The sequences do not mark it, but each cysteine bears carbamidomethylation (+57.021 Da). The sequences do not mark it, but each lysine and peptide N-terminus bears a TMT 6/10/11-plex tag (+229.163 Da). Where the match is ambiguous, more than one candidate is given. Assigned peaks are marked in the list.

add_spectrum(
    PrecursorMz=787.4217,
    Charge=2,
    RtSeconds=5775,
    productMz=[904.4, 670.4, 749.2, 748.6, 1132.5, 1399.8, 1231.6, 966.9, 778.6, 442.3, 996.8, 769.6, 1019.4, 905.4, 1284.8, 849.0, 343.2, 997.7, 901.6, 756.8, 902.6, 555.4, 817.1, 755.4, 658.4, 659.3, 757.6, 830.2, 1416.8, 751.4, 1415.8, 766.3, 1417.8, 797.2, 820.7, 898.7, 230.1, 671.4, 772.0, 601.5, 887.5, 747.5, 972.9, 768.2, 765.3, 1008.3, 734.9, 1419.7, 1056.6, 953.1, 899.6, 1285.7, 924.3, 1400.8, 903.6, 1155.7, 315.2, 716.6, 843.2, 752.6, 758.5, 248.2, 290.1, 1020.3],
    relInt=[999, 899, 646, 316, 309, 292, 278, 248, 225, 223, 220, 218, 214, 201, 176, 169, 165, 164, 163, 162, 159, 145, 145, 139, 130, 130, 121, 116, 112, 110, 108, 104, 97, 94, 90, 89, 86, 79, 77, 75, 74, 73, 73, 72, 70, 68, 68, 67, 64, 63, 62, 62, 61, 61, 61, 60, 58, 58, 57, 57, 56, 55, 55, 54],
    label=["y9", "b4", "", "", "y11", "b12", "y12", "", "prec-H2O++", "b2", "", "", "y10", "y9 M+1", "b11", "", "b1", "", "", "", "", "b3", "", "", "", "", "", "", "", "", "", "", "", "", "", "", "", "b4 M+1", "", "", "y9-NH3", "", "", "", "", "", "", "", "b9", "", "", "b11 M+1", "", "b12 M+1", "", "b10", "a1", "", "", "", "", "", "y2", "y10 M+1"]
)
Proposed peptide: LVIN(+0.98)GGNGTVEDR, 0.99
PTMs: deamidation on N4
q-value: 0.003
Source protein: CD44 antigen (Cd44, P15379)
Organism: Mus musculus
Measured neutral mass: 1572.829 Da
Residues whose order the peaks leave open: G5-T9

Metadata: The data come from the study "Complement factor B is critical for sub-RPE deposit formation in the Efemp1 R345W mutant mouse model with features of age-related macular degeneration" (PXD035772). The sample was taken from Mus musculus. Enzyme used for proteolysis: trypsin. Spectra were recorded on Orbitrap Fusion Lumos using CID fragmentation. Low-resolution MS/MS; allow 0.5 m/z on fragment masses.